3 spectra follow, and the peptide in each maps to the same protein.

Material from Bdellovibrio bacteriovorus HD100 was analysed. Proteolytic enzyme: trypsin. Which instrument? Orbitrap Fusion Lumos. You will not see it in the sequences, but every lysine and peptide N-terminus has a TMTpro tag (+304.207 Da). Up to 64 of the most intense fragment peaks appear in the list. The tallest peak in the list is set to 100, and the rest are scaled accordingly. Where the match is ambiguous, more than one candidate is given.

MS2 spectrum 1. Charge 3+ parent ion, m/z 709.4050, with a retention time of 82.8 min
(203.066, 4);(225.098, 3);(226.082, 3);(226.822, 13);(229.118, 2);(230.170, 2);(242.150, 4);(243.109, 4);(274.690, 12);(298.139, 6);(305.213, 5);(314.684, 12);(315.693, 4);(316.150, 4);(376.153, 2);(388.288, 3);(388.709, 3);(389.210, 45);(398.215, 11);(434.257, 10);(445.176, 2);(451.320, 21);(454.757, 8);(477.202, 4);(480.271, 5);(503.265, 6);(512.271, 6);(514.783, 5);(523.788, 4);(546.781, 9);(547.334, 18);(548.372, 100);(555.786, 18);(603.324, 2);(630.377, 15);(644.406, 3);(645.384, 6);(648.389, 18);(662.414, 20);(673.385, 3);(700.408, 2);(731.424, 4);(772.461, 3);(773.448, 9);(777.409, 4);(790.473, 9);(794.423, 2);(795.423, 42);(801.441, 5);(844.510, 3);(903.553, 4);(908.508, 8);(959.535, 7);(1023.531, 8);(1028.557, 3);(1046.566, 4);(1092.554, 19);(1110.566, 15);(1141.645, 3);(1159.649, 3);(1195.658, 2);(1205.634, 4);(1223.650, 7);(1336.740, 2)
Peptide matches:
* EITM[+15.9949]LDSLLQNPK (99%)
Labelled peaks:
203.066  int DS
229.118  int LD
242.150  int LQ
243.109  int QN
274.690  y2++
298.139  int LDS-H2O
305.213  intact tag
316.150  int LDS
376.153  int M[+15.9949]LD
434.257  b1
451.320  y1
477.202  int TM[+15.9949]LD
548.372  y2
630.377  b3-H2O
644.406  y3-H2O
645.384  y3-NH3
648.389  b3
662.414  y3
731.424  b4-CH4SO
772.461  y4-H2O
773.448  y4-NH3
777.409  b4-H2O
790.473  y4
795.423  b4
844.510  b5-CH4SO
903.553  y5
908.508  b5
959.535  b6-CH4SO
1023.531  b6
1046.566  b7-CH4SO
1092.554  b7-H2O
1110.566  b7
1159.649  b8-CH4SO
1195.658  a8
1205.634  b8-H2O
1223.650  b8
1336.740  b9

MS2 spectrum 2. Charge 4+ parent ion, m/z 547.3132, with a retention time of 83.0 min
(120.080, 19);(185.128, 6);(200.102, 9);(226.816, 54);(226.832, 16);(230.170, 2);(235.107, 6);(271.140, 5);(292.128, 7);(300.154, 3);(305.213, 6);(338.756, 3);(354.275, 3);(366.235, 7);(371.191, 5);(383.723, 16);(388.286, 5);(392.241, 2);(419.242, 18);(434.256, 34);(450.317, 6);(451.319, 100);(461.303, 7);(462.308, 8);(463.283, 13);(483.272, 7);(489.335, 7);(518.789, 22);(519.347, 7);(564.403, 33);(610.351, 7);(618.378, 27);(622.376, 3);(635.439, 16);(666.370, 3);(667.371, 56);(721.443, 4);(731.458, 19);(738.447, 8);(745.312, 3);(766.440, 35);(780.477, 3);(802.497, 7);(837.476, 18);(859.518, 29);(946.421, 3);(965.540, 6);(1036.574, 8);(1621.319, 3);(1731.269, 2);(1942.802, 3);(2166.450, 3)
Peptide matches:
* GTFGVAQAIADSEAIK (99%)
Labelled peaks:
120.080  Imm-F
185.128  int AI
200.102  int AQ
271.140  int AQA
300.154  int IAD
305.213  intact tag
371.191  int AIAD
451.319  y1
463.283  b2
564.403  y2
610.351  b3
635.439  y3
666.370  y10-H2O++
667.371  b4
738.447  a5
766.440  b5
837.476  b6
965.540  b7
1036.574  b8

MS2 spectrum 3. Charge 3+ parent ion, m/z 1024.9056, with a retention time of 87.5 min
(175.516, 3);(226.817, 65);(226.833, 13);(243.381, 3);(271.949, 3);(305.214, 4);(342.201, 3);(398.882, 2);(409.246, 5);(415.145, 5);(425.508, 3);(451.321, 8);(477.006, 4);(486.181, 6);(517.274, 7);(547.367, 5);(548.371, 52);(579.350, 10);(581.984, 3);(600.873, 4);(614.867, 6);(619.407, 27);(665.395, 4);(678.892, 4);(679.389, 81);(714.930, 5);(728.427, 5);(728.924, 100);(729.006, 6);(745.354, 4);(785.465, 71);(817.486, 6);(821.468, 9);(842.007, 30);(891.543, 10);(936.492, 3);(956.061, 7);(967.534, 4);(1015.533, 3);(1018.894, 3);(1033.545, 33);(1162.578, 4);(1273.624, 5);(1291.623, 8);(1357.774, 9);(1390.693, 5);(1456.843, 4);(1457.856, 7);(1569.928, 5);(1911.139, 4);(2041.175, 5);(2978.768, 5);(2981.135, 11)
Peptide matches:
* RLQDLLNAEVILVEEPDSDAPK (99%)
Labelled peaks:
305.214  intact tag
342.201  int DLL
409.246  b4++
415.145  int PDSD
451.321  y1
486.181  int PDSDA
517.274  y7++
548.371  y2
579.350  b7++
614.867  b8++
619.407  y3
679.389  b9++
728.924  b10++
785.465  b11++
817.486  b4
821.468  y5
842.007  b12++
891.543  b13++
936.492  y6
956.061  b14++
1015.533  y16++
1018.894  precursor-H2O+++
1033.545  y7
1162.578  y8
1273.624  y9-H2O
1291.623  y9
1357.774  b9
1390.693  y10
1456.843  b10
1457.856  b10 13C
1569.928  b11
1911.139  b14

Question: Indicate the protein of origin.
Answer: Phosphoglycerate kinase (pgk, P62410).

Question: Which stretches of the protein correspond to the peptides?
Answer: RLQDLLNAEVILVEEPDSDAPK (84-105), EITMLDSLLQNPK (180-192), GTFGVAQAIADSEAIK (336-351).

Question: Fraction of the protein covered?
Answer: covered=51; length=401 residues; coverage=13%